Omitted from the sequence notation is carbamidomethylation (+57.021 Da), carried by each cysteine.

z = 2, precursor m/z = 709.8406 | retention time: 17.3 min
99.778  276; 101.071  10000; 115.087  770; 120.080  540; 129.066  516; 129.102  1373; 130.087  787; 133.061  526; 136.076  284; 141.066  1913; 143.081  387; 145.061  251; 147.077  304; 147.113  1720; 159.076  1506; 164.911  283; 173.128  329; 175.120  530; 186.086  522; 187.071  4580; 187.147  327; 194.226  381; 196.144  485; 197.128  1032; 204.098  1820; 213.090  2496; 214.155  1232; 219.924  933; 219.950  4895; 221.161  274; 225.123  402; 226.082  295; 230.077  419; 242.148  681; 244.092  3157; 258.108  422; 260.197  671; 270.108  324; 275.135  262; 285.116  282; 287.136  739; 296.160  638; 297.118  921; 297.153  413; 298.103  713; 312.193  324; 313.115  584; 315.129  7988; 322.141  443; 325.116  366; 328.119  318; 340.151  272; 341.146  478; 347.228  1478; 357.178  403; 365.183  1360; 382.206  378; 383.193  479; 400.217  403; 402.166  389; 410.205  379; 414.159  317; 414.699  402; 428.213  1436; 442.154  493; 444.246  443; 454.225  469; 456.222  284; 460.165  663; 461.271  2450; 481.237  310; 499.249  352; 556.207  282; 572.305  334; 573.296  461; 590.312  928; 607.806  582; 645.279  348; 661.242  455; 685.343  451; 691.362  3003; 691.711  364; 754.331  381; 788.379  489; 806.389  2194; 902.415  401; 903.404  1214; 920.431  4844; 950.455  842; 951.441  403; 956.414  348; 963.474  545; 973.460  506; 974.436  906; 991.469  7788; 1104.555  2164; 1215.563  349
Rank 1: ADQLANDTENSLK
Est. probability: 95%
Could also be: none found
PTMs: none; Molecular formula: C57H95N17O25; Order not shown by the fragments: A1-D2
Fragment matches:
immonium Q 101.07
y1-H2O 129.10
y1-NH3 130.09
y1 147.11
a2 159.08
internal AN 186.09
b2 187.07
internal QL-CO 214.16
internal ND 230.08
internal QL 242.15
internal DQ 244.09
y2 260.20
a3 287.14
b3-H2O 297.12
b3-NH3 298.10
b3 315.13
y3 347.23
internal DQL 357.18
a4 400.22
b4-H2O 410.21
b4 428.21
y4-NH3 444.25
internal NDTE 460.17
y4 461.27
b5-H2O 481.24
b5 499.25
y5-H2O 572.31
y5 590.31
y11-H2O^2+ 607.81
y6 691.36
y7-H2O 788.38
y7 806.39
y8-H2O 902.42
y8-NH3 903.40
y8 920.43
y9-H2O 973.46
y9-NH3 974.44
y9 991.47
y10 1104.56

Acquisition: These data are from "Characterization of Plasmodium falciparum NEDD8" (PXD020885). This sample is of Saccharomyces cerevisiae origin. Conditions of this sample: strain: BY4741; material: anti-HA immunoprecipitate of cell lysate; genotype: wild type; treatment: anti-HA immunoprecipitation; medium: YPD; extract: in-gel tryptic digest. The digestion used trypsin. Acquisition details: instrument Q Exactive HF, fragmentation HCD.